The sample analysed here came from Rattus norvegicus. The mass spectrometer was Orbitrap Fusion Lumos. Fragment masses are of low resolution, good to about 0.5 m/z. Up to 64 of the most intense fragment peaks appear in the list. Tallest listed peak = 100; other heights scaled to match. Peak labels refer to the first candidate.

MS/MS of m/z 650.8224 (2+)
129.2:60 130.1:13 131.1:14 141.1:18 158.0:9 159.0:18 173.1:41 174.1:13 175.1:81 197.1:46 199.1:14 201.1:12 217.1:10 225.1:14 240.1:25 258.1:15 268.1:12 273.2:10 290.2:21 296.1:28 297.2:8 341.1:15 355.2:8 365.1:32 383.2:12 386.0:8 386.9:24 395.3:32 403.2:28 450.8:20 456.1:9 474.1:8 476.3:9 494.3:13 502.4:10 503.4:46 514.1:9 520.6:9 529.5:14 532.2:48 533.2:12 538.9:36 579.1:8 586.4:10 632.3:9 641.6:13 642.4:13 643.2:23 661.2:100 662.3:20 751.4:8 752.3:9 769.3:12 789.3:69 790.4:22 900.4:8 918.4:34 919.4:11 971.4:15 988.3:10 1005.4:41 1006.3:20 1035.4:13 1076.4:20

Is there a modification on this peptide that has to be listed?
Yes, it has cyclisation to pyroglutamate on the N-terminus.

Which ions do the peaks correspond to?
  175.1 y1
  290.2 y2
  403.2 y3
  532.2 y4
  661.2 y5
  789.3 y6
  395.3 y6++
  918.4 y7
  1005.4 y8
  503.4 y8++
  1076.4 y9
  538.9 y9++
  225.1 b2
  296.1 b3
  383.2 b4
  769.3 b7
  158.0 y1-NH3
  900.4 y7-H2O
  365.1 b4-H2O
  751.4 b7-H2O
  752.3 b7-NH3
  197.1 a2
  268.1 a3
  355.2 a4
  533.2 y4 iso1
  662.3 y5 iso1
  790.4 y6 iso1
  919.4 y7 iso1
  1006.3 y8 iso1

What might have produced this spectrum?
[-17.0265]-QIASEKEEIDR (0.99)

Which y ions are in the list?
y1, y2, y3, y4, y5, y6, y7, y8 and y9.

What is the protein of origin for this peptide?
RalA-binding protein 1 (Ralbp1, Q62796), residues 506 to 516.